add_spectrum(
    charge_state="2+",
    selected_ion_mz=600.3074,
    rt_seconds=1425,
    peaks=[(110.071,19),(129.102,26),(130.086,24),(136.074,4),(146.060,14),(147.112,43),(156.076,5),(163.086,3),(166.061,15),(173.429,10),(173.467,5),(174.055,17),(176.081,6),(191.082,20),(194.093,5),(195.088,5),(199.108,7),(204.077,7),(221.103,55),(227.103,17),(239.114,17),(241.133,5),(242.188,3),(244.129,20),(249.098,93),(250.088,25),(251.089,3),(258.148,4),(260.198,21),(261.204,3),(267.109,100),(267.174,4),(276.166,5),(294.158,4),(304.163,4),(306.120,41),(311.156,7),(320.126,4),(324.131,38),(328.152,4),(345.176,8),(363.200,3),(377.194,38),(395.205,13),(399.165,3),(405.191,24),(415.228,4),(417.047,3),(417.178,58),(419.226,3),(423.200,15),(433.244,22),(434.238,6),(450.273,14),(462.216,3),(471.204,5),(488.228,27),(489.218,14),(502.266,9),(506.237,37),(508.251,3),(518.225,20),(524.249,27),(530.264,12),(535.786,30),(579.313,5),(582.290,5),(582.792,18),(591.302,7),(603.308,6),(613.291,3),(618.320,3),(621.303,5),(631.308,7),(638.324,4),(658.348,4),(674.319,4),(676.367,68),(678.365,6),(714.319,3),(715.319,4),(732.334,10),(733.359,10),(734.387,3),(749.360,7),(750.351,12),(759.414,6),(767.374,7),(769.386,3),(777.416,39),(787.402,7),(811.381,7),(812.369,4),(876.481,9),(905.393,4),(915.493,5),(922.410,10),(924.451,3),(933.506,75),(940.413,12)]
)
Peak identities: 147.112 is y1 +K, 260.198 is y2 +I, 450.273 is y3 +W[+3.9949], 579.313 is y4 +E, 676.367 is y5 +P, 777.416 is y6 +T, 876.481 is y7 +V, 933.506 is y8 +G, 535.786 is y9^2 +H, 267.109 is b2 +EH, 324.131 is b3 +G, 423.200 is b4 +V, 524.249 is b5 +T, 621.303 is b6 +P, 311.156 is b6^2, 750.351 is b7 +E, 940.413 is b8 +W[+3.9949], 129.102 is y1-H2O, 130.086 is y1-NH3, 242.188 is y2-H2O, 433.244 is y3-NH3, 759.414 is y6-H2O, 915.493 is y8-H2O, 249.098 is b2-H2O, 306.120 is b3-H2O, 405.191 is b4-H2O, 506.237 is b5-H2O, 732.334 is b7-H2O, 922.410 is b8-H2O, 239.114 is a2, 395.205 is a4, 591.302 is prec-H2O^2, 195.088 is internal-HG, 199.108 is internal-TP, 227.103 is internal-PE, 294.158 is internal-HGV, 320.126 is internal-EW[+3.9949], 328.152 is internal-TPE, 399.165 is internal-PEW[+3.9949]-H2O, 417.178 is internal-PEW[+3.9949], 518.225 is internal-TPEW[+3.9949], 530.264 is internal-PEW[+3.9949]I, 110.071 is immonium H
Suggested sequence: EHGVTPEW[+3.9949]IK, 90%
Modified residues: oxidation to kynurenine on W8
Elemental formula: C54H82N14O17
Bonds covered: 9 of 9
From protein: Acetyl-CoA C-acetyltransferase (atoB, D5RE94)
Protein positions: 334-343
Organism: Fusobacterium nucleatum

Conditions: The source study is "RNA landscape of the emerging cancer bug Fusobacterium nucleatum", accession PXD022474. Sample organism: Fusobacterium nucleatum subsp. nucleatum ATCC 23726. The study maps the RNA landscape of Fusobacterium nucleatum and tests the regulatory sRNA FoxI by proteomics. Total protein or outer membrane fractions were analysed from bacteria carrying an empty vector, a FoxI overexpression plasmid, or a plasmid expressing the mutant FoxI-3C, with a gel region of interest analysed. The sample: strain: ATCC 23726. Protein cleavage by trypsin. Tandem mass spectra were obtained on Orbitrap Fusion by means of HCD fragmentation.